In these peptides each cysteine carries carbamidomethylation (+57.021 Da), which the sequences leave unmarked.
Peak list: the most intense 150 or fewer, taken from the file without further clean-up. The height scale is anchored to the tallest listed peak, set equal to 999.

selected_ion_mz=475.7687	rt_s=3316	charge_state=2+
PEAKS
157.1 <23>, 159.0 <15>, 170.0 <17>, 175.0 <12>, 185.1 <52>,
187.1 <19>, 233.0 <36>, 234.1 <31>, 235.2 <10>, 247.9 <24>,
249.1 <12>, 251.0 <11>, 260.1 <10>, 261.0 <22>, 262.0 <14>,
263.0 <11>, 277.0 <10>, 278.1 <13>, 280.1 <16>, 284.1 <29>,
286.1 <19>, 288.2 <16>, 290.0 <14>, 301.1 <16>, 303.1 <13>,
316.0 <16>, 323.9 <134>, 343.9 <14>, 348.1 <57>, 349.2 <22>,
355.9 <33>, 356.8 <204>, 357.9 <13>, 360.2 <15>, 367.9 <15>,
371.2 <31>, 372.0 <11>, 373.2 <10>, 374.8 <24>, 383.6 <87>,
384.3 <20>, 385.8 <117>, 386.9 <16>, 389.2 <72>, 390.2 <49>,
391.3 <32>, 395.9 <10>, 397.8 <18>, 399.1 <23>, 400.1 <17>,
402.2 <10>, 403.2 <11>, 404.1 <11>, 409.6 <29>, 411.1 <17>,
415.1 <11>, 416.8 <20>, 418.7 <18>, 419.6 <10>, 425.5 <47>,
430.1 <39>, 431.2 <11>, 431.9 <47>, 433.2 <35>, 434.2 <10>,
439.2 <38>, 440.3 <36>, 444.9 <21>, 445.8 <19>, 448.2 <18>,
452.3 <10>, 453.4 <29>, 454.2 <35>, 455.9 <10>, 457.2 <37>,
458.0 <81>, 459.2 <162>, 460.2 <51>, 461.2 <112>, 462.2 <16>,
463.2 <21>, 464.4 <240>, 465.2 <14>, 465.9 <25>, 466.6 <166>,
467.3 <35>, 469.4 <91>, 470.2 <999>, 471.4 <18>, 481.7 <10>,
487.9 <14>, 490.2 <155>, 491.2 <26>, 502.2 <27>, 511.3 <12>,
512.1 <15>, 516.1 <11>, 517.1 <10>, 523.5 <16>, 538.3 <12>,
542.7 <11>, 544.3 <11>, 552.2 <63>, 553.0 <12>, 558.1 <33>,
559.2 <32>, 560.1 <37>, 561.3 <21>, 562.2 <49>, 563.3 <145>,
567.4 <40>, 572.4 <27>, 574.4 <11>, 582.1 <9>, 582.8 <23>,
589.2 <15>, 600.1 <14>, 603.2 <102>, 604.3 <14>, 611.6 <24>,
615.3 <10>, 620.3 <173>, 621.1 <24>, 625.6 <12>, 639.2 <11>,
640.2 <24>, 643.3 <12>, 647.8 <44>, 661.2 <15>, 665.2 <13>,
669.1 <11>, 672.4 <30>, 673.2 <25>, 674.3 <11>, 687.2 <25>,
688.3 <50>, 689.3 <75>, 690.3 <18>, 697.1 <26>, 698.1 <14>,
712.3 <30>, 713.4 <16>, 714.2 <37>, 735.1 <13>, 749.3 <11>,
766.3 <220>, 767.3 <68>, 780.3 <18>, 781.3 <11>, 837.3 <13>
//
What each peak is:
389.2 → y3
490.2 → y4
603.2 → y5
766.3 → y6
383.6 → y6++
185.1 → b2
348.1 → b3
461.2 → b4
562.2 → b5
466.6 → prec-H2O++
462.2 → b4 iso1
491.2 → y4 iso1
604.3 → y5 iso1
767.3 → y6 iso1
Call: ALYLTVDR
Confidence in the match: 0.99
Modifications: none
Mass error: -0.5 ppm
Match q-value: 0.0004
Source protein: Probable deoxycholate-binding periplasmic protein YgiS (ygiS, Q46863)
Species: Escherichia coli
Neutral mass: 949.523 Da
Order not shown by the fragments: A1-L2, V6-R8

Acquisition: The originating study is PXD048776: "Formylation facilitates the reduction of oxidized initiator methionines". The sample comes from Escherichia coli. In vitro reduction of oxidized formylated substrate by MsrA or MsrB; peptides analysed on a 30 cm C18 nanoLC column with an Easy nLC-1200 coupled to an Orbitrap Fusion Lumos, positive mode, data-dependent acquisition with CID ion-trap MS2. Recorded for this sample: method: C18 nanoLC, Orbitrap Fusion Lumos, positive mode, DDA CID. Protease for the digest: trypsin. The peptide ions were fragmented by CID. Fragment m/z values are accurate only to about 0.5.